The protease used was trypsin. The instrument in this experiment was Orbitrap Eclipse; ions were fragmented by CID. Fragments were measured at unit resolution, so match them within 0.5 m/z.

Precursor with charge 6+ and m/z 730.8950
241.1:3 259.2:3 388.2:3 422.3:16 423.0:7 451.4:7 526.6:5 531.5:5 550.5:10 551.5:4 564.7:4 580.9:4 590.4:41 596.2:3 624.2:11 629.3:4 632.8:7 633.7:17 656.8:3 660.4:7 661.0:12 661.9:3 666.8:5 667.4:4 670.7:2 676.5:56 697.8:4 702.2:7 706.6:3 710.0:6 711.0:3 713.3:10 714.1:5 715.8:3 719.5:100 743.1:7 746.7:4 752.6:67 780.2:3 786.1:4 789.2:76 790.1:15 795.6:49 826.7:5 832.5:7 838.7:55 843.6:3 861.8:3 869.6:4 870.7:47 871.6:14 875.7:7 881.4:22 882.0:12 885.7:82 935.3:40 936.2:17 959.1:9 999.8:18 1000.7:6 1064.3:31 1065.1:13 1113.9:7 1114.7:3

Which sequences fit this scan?
(tmtpro)-VTEGTIREEQEYEEEVEEEPRPAAK(tmtpro)PPVVK(tmtpro) [99%]

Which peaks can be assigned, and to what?
789.2	b11++
752.6	y15+++
795.6	y16+++
870.7	b12++
935.3	b13++
1064.3	b15++ or y22+++
881.4	y18+++
999.8	b14++
422.3	y5++
550.5	y2
451.4	y1
551.5	y2 13C
843.6	y5

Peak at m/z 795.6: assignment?
The ion observed at m/z 795.6 is y16+++. It represents the last 16 residues (EVEEEPRPAAKPPVVK), charge 3+.